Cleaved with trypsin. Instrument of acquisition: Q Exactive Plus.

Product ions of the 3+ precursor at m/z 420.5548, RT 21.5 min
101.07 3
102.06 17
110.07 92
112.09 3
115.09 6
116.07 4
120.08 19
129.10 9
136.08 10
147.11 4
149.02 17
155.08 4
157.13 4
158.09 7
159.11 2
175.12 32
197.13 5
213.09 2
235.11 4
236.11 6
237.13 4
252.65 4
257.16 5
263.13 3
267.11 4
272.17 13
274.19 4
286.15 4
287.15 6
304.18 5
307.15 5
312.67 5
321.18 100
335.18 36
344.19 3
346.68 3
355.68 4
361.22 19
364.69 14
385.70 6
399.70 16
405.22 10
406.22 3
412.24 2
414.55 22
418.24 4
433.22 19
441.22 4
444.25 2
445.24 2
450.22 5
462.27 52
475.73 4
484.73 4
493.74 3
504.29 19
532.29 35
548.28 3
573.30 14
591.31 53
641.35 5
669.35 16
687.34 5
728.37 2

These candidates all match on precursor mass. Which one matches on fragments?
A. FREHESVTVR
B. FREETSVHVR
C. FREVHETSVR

Option C. How many b and y ions does each candidate match? 5 for A, 5 for B and 15 for C.

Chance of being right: 99%
Marked peaks: y(1) = 175.12 | y(2) = 274.19 | y(3) = 361.22 | y(4) = 462.27 | y(5) = 591.31 | y(6) = 728.37 | y(6)(2+) = 364.69 | b(2) = 304.18 | b(3) = 433.22 | b(4) = 532.29 | b(5) = 669.35 | b(5)(2+) = 335.18 | b(6)(2+) = 399.70 | b(7)(2+) = 450.22 | b(8)(2+) = 493.74 | y(1)-NH3 = 158.09 | y(2)-NH3 = 257.16 | y(3)-NH3 = 344.19 | y(4)-NH3 = 445.24 | y(5)-H2O = 573.30 | y(6)-H2O(2+) = 355.68 | y(9)-NH3(2+) = 548.28 | b(2)-NH3 = 287.15 | b(7)-H2O(2+) = 441.22 | b(8)-H2O(2+) = 484.73 | a(3) = 405.22 | a(4) = 504.29 | a(5) = 641.35 | precursor-H2O(3+) = 414.55 | int VH = 237.13 | int HE = 267.11 | int RE = 286.15 | imm(E) = 102.06 | imm(H) = 110.07 | imm(R-NH3) = 112.09 | imm(F) = 120.08